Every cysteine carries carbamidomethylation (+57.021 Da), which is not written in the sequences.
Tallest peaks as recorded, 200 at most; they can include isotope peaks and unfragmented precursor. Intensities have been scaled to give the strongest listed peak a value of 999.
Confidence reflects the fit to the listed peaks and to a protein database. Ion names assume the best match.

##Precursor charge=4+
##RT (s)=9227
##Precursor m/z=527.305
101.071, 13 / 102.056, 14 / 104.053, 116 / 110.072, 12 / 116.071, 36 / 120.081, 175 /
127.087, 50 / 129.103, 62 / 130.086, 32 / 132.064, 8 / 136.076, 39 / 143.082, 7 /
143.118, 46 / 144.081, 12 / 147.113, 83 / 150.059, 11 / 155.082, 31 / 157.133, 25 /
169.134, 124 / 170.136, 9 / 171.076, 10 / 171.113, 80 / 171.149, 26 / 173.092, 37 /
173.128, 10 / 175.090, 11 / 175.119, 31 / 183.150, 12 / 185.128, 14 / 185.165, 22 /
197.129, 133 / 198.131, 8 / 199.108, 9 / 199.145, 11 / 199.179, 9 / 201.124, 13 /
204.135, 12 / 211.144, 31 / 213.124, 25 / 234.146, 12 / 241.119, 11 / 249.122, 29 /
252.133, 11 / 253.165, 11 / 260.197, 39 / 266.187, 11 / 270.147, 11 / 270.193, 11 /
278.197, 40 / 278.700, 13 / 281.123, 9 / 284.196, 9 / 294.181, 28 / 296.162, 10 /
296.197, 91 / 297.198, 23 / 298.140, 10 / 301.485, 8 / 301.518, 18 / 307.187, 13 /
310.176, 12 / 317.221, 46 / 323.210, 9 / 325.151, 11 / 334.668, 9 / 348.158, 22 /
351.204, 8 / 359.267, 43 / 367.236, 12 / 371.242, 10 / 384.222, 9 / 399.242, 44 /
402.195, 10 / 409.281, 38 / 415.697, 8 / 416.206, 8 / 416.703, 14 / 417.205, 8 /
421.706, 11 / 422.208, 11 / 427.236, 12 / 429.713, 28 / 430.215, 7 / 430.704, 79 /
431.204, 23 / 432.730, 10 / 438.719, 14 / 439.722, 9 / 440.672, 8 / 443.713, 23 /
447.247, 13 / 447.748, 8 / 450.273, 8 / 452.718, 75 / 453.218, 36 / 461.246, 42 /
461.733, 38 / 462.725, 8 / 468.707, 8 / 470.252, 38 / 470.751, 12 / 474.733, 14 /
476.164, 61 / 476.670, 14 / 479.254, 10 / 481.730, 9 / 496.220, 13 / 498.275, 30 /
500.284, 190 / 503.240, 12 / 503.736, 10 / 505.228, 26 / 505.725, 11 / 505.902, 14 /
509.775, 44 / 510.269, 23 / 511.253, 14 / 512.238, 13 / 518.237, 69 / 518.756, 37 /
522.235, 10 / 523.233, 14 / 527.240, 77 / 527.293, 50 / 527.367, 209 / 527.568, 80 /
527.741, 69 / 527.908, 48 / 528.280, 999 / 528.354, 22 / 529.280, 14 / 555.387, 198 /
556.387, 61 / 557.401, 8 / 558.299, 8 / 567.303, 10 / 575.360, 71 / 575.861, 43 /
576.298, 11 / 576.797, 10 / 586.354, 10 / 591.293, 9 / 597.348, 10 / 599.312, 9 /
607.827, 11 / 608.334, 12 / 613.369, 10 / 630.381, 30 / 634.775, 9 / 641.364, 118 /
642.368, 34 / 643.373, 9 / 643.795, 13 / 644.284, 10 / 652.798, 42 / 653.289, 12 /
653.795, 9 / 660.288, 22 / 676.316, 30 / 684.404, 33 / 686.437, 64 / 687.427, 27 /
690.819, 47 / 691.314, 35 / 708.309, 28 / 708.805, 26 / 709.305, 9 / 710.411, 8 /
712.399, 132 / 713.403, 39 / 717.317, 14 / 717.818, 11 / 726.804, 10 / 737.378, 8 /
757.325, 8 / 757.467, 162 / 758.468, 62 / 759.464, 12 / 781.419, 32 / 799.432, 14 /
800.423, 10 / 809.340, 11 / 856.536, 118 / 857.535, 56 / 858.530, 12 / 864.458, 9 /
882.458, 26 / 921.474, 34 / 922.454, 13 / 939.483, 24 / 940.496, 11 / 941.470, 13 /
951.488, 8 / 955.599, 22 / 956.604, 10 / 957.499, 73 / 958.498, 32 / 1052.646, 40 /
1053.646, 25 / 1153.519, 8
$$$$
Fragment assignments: 102.056 [imm(E)]; 104.053 [imm(M)]; 127.087 [b2-NH3++]; 129.103 [y1-H2O]; 130.086 [y1-NH3]; 147.113 [y1]; 252.133 [internal GPP]; 253.165 [b2-NH3]; 260.197 [y2]; 270.193 [b2]; 278.197 [y5++]; 278.700 [y5++ isotope]; 294.181 [internal PPV]; 296.197 [internal PVV]; 297.198 [internal PVV isotope]; 351.204 [internal GPPV]; 359.267 [y3]; 367.236 [internal PVVA]; 371.242 [a3]; 399.242 [b3]; 409.281 [internal PVVI]; 427.236 [internal MPVV]; 470.252 [b9-H2O++]; 470.751 [b9-H2O++ isotope]; 479.254 [b9++]; 498.275 [internal PVVAM]; 510.269 [b4-H2O]; 511.253 [b4-NH3]; 528.280 [internal REEL]; 529.280 [internal REEL isotope]; 555.387 [y5]; 556.387 [y5 isotope]; 567.303 [b11-H2O++]; 575.360 [y11++]; 575.861 [y11++ isotope]; 576.298 [b11++]; 576.797 [b11++ isotope]; 613.369 [a5]; 641.364 [b5]; 642.368 [b5 isotope]; 643.373 [b5 2nd isotope]; 684.404 [a6]; 686.437 [y6]; 712.399 [b6]; 713.403 [b6 isotope]; 757.467 [y7]; 758.468 [y7 isotope]; 759.464 [y7 2nd isotope]; 781.419 [b7-H2O]; 799.432 [b7]; 856.536 [y8]; 857.535 [y8 isotope]; 882.458 [b8-H2O]; 939.483 [b9-H2O]; 955.599 [y9]; 956.604 [y9 isotope]; 957.499 [b9]; 958.498 [b9 isotope]; 1052.646 [y10]; 1053.646 [y10 isotope]
Candidate peptides:
#1 IREELASTGPPVVAMPVVIK (99%)
Molecular formula: C95H164N24O27S
Calculated monoisotopic mass: 2105.1918 Da
Bond coverage: 15 of 19

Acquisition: Sample conditions: organism: Gallus gallus; fraction: high-pH fraction 7. The digest was prepared with trypsin. Acquired on Q Exactive with HCD.